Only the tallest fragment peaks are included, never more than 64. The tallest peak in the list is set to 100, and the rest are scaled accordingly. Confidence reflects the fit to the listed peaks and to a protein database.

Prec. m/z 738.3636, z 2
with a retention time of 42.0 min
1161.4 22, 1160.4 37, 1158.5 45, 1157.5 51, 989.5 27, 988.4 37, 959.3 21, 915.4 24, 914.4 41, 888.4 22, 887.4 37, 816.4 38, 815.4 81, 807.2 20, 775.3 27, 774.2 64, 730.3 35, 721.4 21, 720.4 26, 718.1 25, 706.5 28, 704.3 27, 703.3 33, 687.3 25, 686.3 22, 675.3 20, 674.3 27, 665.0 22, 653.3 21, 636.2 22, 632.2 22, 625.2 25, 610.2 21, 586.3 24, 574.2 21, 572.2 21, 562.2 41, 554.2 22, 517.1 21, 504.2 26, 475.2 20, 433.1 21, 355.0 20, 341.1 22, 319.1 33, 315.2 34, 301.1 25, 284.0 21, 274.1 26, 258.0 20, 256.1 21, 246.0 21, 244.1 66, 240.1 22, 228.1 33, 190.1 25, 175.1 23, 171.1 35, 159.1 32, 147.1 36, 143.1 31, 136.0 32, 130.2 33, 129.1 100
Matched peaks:
* 147.1 = y1
* 244.1 = y2
* 315.2 = y3
* 586.3 = y6
* 687.3 = y7
* 815.4 = y9
* 914.4 = y10
* 1157.5 = y13
* 319.1 = b2
* 433.1 = b4
* 562.2 = b5
* 718.1 = b7
* 129.1 = y1-H2O
* 301.1 = b2-H2O
* 190.1 = a1
* 730.3 = p-NH3 2+
* 816.4 = y9 isotope
* 915.4 = y10 isotope
* 1158.5 = y13 isotope
Putative peptide: [Carbamidomethyl]-C[Carbamidomethyl]TGGEVGATASLAPK
Match probability: 65%
Other contenders: -

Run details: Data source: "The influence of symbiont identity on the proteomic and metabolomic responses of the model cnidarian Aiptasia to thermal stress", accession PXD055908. The sample originates from Exaiptasia diaphana. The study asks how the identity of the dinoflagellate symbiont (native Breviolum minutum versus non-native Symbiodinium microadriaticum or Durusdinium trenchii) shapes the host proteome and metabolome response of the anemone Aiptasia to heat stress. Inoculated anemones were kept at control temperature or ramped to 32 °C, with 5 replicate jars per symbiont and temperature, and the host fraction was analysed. Sample conditions: material: host tissue fraction (symbionts removed). The digestion used trypsin. How were the spectra acquired? On Orbitrap Fusion Lumos, using HCD. MS2 resolution: low (0.5 m/z tolerance).